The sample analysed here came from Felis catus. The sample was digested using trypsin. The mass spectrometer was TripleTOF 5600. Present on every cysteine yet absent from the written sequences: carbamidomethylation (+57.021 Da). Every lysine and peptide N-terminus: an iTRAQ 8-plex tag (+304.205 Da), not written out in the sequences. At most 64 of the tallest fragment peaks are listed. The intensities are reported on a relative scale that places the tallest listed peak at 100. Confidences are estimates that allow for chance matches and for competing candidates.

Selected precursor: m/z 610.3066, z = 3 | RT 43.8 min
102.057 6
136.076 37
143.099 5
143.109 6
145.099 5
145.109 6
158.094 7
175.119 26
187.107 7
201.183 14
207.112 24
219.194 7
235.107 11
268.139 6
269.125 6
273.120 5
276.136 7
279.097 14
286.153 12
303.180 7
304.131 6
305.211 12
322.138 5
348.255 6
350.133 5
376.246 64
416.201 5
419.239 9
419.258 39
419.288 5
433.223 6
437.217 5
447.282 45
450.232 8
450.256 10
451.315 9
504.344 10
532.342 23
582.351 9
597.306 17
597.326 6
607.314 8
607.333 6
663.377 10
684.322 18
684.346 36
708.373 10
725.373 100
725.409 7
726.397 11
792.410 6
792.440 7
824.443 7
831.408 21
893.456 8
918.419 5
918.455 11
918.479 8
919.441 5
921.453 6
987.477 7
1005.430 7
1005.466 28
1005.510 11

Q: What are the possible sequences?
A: AAYDVSSFSFFQR
Estimated confidence: 99%

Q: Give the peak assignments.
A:
  136.076 immonium Y
  158.094 y(1)-NH3
  175.119 y(1)
  187.107 VS internal
  207.112 AY-CO internal
  235.107 AY internal
  279.097 YD internal
  286.153 y(2)-NH3
  303.180 y(2)
  305.211 tag ion
  322.138 SSF internal
  348.255 a(1)
  350.133 AYD internal
  376.246 b(1)
  416.201 y(6)^2
  419.288 a(2)
  433.223 y(3)-NH3
  447.282 b(2)
  582.351 a(3)
  597.306 y(4)
  684.346 y(5)
  725.373 b(4)
  824.443 b(5)
  831.408 y(6)
  893.456 b(6)-H2O
  918.455 y(7)
  987.477 y(8)-H2O
  1005.466 y(8)

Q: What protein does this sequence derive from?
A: YKT6 v-SNARE homolog (YKT6, A0ABI7XF10), residues 21 to 33.

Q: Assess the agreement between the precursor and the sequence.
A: m/z (calc) = 610.3106; error = -6.5 ppm.

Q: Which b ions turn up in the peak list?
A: b1, b2, b4 and b5.